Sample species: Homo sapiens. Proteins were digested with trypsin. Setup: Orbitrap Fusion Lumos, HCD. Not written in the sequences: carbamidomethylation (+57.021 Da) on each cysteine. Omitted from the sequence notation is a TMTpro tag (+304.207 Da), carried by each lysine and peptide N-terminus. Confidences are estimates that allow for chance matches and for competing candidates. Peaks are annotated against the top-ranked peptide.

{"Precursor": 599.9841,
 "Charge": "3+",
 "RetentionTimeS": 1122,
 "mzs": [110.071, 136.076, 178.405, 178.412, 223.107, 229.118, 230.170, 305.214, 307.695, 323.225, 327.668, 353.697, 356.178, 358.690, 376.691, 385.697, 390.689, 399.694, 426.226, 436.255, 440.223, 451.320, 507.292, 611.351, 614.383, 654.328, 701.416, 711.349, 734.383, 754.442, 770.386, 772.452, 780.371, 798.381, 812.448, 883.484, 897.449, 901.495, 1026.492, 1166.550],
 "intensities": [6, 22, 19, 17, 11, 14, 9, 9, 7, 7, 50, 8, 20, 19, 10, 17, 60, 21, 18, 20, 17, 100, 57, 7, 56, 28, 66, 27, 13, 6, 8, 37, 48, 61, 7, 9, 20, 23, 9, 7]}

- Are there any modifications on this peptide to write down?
  Yes, modified as follows: oxidation on M3.

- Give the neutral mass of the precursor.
  First m/z − 1.00728, then × 3: 1796.930 Da.

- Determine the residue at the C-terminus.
  The residue is lysine (K).

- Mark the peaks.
  immonium Y 136.08, internal-VE 229.12, intact tag 305.21, y2++ 307.70, b1 436.26, y1 451.32, b2 507.29, y2 614.38, b3 654.33, y3 701.42, b4 711.35, b5-CH4SO 734.38, y4-H2O 754.44, a5 770.39, y4 772.45, b5-H2O 780.37, b5 798.38, y5-H2O 883.48, b6 897.45, y5 901.50, b7 1026.49, b9-H2O 1166.55

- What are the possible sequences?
  * MAM(ox)GSVEASYK (0.99)

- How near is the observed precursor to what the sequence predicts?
  The mass error is +0.4 ppm, as the calculated m/z is 599.9839.